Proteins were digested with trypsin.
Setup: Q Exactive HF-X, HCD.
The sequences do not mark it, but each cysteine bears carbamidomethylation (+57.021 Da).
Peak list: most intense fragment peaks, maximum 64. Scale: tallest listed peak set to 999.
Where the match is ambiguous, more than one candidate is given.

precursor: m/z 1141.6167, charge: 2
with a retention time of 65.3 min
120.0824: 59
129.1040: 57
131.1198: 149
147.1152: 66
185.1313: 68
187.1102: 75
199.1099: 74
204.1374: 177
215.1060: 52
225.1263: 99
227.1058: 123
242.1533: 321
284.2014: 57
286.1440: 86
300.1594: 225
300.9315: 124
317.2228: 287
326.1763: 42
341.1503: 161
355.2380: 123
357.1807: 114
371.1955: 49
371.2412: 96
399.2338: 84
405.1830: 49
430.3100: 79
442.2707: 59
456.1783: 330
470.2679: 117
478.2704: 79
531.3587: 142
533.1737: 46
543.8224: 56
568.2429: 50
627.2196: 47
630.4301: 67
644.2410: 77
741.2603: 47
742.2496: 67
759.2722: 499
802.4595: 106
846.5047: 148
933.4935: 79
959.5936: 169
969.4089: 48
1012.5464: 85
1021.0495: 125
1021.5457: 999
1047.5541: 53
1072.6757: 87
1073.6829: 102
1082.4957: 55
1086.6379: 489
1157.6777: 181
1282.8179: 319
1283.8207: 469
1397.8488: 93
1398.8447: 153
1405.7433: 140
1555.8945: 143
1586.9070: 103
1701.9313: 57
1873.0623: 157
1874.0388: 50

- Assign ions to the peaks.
  y1 +K 147.1152, y2 +G 204.1374, y3 +L 317.2228, y4 +I 430.3100, y5 +T 531.3587, y6 +V 630.4301, y8 +SE 846.5047, y9 +L 959.5936, y10 +I 1072.6757, y12 +PI 1282.8179, y13 +D 1397.8488, y19^2+ 1021.0495, b2 +LQ 242.1533, y1-H2O 129.1040, y2-NH3 187.1102, b2-NH3 225.1263, int ILG 284.2014, int DPI 326.1763, int PEN 341.1503, int PEND 456.1783, int PENDGM 644.2410, y10 isotope 1073.6829, y12 isotope 1283.8207, y13 isotope 1398.8447

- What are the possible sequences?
  1. LQPENDGMDPIILSEVTILGK [99%]

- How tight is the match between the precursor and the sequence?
  The m/z should be 1141.6011 in theory, so the error is +13.7 ppm.